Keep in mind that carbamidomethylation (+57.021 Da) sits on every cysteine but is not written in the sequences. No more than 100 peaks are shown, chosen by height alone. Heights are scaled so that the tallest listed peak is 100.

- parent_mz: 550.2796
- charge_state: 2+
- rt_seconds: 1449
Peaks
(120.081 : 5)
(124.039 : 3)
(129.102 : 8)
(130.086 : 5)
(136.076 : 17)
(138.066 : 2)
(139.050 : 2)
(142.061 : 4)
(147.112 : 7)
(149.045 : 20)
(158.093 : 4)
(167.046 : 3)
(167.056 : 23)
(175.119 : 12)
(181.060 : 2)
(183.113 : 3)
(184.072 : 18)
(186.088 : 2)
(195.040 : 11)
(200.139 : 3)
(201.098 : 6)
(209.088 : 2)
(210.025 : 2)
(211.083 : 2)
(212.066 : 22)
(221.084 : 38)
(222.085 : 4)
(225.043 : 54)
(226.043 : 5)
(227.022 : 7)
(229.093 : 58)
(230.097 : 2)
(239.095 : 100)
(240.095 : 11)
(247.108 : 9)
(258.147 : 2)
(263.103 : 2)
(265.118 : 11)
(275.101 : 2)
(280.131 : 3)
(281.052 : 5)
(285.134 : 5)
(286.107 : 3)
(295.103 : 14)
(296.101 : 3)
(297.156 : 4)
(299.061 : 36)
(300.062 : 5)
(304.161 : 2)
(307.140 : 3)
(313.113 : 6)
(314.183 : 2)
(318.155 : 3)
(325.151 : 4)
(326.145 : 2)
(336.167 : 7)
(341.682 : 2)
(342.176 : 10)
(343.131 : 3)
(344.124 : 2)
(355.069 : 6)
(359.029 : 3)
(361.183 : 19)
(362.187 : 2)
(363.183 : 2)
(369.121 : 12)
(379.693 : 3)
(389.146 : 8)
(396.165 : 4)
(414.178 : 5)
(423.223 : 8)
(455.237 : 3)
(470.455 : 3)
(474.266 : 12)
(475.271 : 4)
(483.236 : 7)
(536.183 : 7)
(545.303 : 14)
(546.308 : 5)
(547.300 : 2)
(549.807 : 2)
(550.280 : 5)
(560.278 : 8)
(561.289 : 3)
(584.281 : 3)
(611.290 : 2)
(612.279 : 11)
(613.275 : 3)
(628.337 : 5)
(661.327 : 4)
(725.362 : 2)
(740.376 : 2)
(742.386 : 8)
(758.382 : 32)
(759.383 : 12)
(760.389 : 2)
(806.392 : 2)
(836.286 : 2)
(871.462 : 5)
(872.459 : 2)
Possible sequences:
  NNIPTHFEK (0.99)
Error: -1.1 ppm; Precursor neutral mass: 1098.545 Da
Labelled peaks: 147.112 is y1 +K; 423.223 is y3 +FE; 560.278 is y4 +H; 661.327 is y5 +T; 758.382 is y6 +P; 379.693 is y6++; 871.462 is y7 +I; 229.093 is b2 +NN; 342.176 is b3 +I; 129.102 is y1-H2O; 130.086 is y1-NH3; 258.147 is y2-H2O; 740.376 is y6-H2O; 211.083 is b2-H2O; 212.066 is b2-NH3; 325.151 is b3-NH3; 806.392 is b7-H2O; 201.098 is a2; 314.183 is a3; 550.280 is precursor++; 318.155 is int(PTH-H2O); 336.167 is int(PTH); 396.165 is int(HFE-H2O); 414.178 is int(HFE); 483.236 is int(PTHF); 612.279 is int(PTHFE); 120.081 is Imm-F; 230.097 is b2 isotope; 759.383 is y6 isotope; 760.389 is y6 2nd isotope; 872.459 is y7 isotope

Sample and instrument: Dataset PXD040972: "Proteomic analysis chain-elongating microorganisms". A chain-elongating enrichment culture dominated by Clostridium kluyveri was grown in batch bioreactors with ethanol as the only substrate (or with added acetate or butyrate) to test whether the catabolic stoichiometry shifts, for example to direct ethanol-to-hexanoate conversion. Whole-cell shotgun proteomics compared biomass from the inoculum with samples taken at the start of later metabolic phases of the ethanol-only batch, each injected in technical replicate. Sample details: organism: Clostridium kluyveri-dominated enrichment culture; material: cell pellet; medium: mineral medium. Digestion enzyme: trypsin. Recorded with HCD fragmentation (instrument: Q Exactive).